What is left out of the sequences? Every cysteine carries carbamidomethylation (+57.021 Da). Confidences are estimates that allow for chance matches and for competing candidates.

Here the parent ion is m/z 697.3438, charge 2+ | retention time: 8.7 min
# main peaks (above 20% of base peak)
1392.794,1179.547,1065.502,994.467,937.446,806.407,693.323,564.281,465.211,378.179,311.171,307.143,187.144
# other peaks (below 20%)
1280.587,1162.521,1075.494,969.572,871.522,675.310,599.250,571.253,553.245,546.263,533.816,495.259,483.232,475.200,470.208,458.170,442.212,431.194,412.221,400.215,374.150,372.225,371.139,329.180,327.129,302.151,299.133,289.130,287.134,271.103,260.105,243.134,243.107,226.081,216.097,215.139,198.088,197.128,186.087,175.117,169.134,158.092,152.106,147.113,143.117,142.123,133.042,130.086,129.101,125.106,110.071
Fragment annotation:
- y1, 147.113
- y2, 307.143
- y3, 378.179
- y4, 465.211
- y5, 564.281
- y6, 693.323
- y7, 806.407
- y8, 937.446
- y9, 994.467
- y10, 1065.502
- y11, 1179.547
- y12, 1280.587
- b2, 215.139
- b3, 329.180
- b4, 400.215
- y1-H2O, 129.101
- y1-NH3, 130.086
- y2-H2O, 289.130
- y6-H2O, 675.310
- y11-NH3, 1162.521
- b2-H2O, 197.128
- b3-H2O, 311.171
- b6-NH3, 571.253
- a2, 187.144
- a4, 372.225
- internal-NA-CO, 158.092
- internal-NA, 186.087
- internal-TN-H2O, 198.088
- internal-TN, 216.097
- internal-NAG, 243.107
- internal-LE, 243.134
- internal-AGM, 260.105
- internal-TNA, 287.134
- internal-GML, 302.151
- internal-NAGM, 374.150
- internal-GMLE, 431.194
- immonium C(cam), 133.042
First choice: LTNAGMLEVSACK
ID confidence: high, 99%
Formula: C57H100N16O20S2; Calculated mass: 1392.6741 Da; Precursor mass error: -0.8 ppm; Matched intensity: 84%; Bonds covered: 12 of 12; Measured neutral mass: 1392.673 Da; Order not fixed by the main ion series: none

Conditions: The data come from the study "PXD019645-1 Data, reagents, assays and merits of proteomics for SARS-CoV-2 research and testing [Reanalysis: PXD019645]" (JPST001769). Protease for the digest: trypsin. The instrument used was Orbitrap Fusion Lumos.